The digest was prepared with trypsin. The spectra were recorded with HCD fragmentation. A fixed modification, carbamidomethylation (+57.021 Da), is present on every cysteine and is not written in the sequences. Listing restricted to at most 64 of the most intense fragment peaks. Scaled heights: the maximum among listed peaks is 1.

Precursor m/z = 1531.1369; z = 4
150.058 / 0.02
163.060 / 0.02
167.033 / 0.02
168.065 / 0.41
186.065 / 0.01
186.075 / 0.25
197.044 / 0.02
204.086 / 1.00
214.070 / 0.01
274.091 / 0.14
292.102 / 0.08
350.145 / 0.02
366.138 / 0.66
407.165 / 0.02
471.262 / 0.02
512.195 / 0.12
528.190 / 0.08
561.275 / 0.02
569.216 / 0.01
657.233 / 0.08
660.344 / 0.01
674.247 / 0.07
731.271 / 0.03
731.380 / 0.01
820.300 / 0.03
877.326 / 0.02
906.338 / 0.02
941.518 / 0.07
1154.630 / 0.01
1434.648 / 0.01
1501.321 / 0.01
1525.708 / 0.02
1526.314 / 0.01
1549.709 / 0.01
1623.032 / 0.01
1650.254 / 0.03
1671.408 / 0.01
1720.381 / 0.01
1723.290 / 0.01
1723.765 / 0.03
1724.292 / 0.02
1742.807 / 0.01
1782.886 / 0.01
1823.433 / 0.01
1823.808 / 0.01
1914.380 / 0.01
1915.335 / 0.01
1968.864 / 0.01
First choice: M(+15.99)HYDQSQPPYYNVTAMNVPIAVWNGGK with an N-glycan of about 3024 Da, composition not settled, taking the precursor as the M+1 isotope peak
Confidence in the match: 0.90
Competing matches: none close
Observed mass: 6120.518 Da
Identified fragments:
m/z 204.086: HexNAc oxonium
m/z 366.138: HexHexNAc oxonium
m/z 168.065: HexNAc-2H2O oxonium
m/z 186.075: HexNAc-H2O oxonium
m/z 274.091: NeuAc-H2O oxonium
m/z 512.195: HexHexNAcFuc oxonium
m/z 528.190: Hex2HexNAc oxonium
m/z 657.233: HexHexNAcNeuAc oxonium
m/z 292.102: NeuAc oxonium
m/z 941.518: y9
m/z 1650.254: Y1++
m/z 561.275: y5
m/z 906.338: b7
m/z 471.262: y9++
m/z 731.380: y7
m/z 660.344: y6
m/z 1723.290: Y1+Fuc++
m/z 1154.630: y11